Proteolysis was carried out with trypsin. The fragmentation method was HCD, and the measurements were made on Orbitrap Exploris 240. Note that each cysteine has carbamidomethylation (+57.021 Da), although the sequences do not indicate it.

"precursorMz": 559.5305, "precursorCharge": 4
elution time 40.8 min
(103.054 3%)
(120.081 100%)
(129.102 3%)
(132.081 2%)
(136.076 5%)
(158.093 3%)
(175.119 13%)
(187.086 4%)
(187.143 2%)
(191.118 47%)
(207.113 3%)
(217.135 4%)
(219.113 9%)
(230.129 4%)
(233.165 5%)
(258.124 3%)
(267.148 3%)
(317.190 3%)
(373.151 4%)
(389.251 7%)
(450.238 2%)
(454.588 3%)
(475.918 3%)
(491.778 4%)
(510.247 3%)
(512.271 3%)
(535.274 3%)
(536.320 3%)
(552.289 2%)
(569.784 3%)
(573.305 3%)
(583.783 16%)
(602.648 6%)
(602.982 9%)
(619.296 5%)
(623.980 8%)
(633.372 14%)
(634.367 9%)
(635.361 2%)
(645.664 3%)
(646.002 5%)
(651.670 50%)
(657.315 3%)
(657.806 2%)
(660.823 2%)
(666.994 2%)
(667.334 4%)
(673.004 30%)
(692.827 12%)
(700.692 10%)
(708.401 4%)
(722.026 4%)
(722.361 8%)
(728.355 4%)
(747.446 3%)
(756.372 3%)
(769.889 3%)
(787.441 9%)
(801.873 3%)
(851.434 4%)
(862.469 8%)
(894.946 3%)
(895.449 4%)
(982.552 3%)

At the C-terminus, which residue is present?
Arginine, i.e. R.

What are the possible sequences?
AFFSEVERRFDAM[Oxidation]PFTLR - high

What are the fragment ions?
immonium F = 120.081 | y1-NH3 = 158.093 | y1 = 175.119 | a2 = 191.118 | b2 = 219.113 | y5^2+ = 317.190 | y3 = 389.251 | y11^3+ = 475.918 | y4 = 536.320 | y15^3+ = 623.980 | y5 = 633.372 | y16^3+ = 673.004 | y17^3+ = 722.026 | y17^3+ M+1 = 722.361 | b12^2+ = 728.355 | y7-CH4SO = 787.441 | b13^2+ = 801.873

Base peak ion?
m/z 120.081 is immonium F: the immonium ion of phenylalanine.